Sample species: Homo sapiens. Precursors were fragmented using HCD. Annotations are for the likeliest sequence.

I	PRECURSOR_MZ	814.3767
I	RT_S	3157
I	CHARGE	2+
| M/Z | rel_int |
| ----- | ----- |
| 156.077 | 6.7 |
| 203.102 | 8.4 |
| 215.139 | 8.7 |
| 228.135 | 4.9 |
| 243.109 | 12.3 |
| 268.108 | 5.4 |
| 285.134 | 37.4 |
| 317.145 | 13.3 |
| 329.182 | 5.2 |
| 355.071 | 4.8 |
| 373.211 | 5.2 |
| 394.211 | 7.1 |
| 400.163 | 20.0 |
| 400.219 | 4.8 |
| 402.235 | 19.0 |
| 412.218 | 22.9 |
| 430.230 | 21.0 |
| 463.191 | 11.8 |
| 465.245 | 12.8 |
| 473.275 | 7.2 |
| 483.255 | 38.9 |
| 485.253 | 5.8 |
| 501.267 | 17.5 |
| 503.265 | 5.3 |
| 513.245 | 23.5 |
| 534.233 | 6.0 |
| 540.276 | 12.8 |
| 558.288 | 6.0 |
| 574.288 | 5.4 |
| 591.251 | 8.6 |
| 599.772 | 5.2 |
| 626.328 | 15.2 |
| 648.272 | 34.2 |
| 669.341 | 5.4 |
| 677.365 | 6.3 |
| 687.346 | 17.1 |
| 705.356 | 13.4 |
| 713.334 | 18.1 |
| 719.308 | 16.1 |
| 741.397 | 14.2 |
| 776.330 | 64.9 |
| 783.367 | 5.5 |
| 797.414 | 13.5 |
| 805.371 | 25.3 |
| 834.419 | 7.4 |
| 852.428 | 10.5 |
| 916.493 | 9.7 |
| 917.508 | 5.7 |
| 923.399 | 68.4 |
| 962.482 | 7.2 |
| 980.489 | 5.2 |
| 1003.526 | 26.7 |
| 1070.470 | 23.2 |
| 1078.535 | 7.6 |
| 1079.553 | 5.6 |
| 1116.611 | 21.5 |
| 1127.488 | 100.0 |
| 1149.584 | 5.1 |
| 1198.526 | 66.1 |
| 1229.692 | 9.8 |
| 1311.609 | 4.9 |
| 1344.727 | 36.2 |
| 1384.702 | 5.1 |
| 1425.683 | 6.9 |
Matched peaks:
mz,ion
156.08,y1
243.11,y2
463.19,y4
534.23,y5
591.25,y6
648.27,y7
719.31,y8
776.33,y9
923.40,y10
1070.47,y11
1127.49,y12
1198.53,y13
599.77,y13 2+
1311.61,y14
713.33,y16 2+
203.10,b2
317.15,b4
430.23,b5
501.27,b6
558.29,b7
705.36,b8
852.43,b9
980.49,b11
412.22,b5-H2O
483.26,b6-H2O
540.28,b7-H2O
687.35,b8-H2O
834.42,b9-H2O
962.48,b11-H2O
402.24,a5
473.28,a6
677.37,a8
805.37,precursor-H2O 2+
228.14,GGL internal
329.18,TGGL internal
Top hit: TTGGLAGFFGAGGAGYSH
ID confidence: high
Alternatives: nothing close
Modifications: none
Formula: C73H102N20O23
Calculated mass: 1626.7427 Da
Error: -2.3 ppm
Bonds covered: 14 of 17
From protein: Mitochondrial import inner membrane translocase subunit Tim23 (TIMM23, O14925)
Residues: 11-28
Protein's organism: Homo sapiens
Order taken from the database: G15-Y16